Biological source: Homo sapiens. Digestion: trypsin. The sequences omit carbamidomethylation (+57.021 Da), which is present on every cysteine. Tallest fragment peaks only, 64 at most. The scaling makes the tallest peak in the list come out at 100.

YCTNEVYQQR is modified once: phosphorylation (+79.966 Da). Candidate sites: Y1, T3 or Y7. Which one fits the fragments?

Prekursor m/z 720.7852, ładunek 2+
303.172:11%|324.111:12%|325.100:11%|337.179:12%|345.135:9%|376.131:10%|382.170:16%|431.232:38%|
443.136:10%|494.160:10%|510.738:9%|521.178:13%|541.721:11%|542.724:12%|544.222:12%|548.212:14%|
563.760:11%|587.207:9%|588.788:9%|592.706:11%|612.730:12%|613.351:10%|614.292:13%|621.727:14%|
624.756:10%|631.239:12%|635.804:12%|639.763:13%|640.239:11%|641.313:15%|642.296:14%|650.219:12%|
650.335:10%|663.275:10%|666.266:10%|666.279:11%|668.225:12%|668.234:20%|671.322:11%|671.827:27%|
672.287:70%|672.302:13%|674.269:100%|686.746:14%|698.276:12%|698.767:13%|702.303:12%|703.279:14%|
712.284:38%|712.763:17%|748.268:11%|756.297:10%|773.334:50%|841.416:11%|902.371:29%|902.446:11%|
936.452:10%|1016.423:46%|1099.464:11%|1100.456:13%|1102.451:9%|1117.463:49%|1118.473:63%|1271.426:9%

Site: Y7. Peptide: YCTNEVY(+79.97)QQR. When tested against y4 at 674.269, y5 at 773.334 and y7 at 1016.423, the placement at Y7 holds and the placement at T3 does not. Ion evidence (y4 at 674.269, y5 at 773.334 and y8 at 1117.463) fits Y7, not Y1.

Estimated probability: 0.99
Annotated peaks:
mz,ion
303.172,y2
431.232,y3
521.178,b4-H2O
640.239,a5
650.219,b5-H2O
668.234,b5
674.269,y4
712.284,parent-NH3²⁺
756.297,y5-NH3
773.334,y5
902.371,y6
1016.423,y7
1099.464,y8-H2O
1100.456,y8-NH3
1117.463,y8
1118.473,y8+i